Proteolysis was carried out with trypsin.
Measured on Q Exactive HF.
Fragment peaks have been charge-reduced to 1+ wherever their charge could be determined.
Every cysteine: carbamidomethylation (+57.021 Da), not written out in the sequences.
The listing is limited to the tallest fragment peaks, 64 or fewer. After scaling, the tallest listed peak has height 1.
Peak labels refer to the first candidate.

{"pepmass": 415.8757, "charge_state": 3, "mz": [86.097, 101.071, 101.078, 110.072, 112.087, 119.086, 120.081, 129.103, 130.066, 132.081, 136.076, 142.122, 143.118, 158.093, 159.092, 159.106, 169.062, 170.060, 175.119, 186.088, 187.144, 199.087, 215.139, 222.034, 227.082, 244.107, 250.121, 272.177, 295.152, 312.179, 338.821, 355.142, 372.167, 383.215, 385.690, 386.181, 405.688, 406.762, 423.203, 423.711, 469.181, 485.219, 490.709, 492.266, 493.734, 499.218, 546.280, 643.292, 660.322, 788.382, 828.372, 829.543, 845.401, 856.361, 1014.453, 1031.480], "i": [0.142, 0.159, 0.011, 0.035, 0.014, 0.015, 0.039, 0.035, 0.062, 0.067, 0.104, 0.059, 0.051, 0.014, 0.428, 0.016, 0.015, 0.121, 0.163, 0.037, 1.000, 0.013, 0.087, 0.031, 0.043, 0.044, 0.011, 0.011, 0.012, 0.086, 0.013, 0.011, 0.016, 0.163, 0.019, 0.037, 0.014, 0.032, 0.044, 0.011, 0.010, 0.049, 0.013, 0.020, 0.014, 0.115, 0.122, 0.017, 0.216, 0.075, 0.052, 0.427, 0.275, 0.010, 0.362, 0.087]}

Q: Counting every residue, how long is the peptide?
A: A total of 10 residues.

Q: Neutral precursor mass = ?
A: A neutral mass of 1244.605 Da follows from (m/z − 1.00728) × 3.

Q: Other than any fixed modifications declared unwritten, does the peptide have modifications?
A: No, nothing to report.

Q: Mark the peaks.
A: 86.097 is imm. L/I, 101.071 is imm. Q, 110.072 is imm. H, 112.087 is imm. R-NH3, 136.076 is imm. Y, 158.093 is y1-NH3, 159.092 is imm. W, 175.119 is y1, 186.088 is internal GQ, 187.144 is a2, 215.139 is b2, 244.107 is internal WG, 295.152 is y2-NH3, 312.179 is y2, 372.167 is internal WGQ, 383.215 is y3, 386.181 is y6-NH3(2+), 423.203 is y7(2+), 546.280 is y4, 643.292 is y5-NH3, 660.322 is y5, 788.382 is y6, 828.372 is y7-NH3, 845.401 is y7, 1014.453 is y8-NH3, 1031.480 is y8

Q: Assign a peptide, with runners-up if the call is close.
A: TIWGQNYAHR - 0.99

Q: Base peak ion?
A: The peak at m/z 187.144 is assigned to a2, which represents the first 2 residues (TI), charge 1+, minus CO.

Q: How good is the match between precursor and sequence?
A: Since the calculated m/z is 415.8756, the error works out to +0.2 ppm.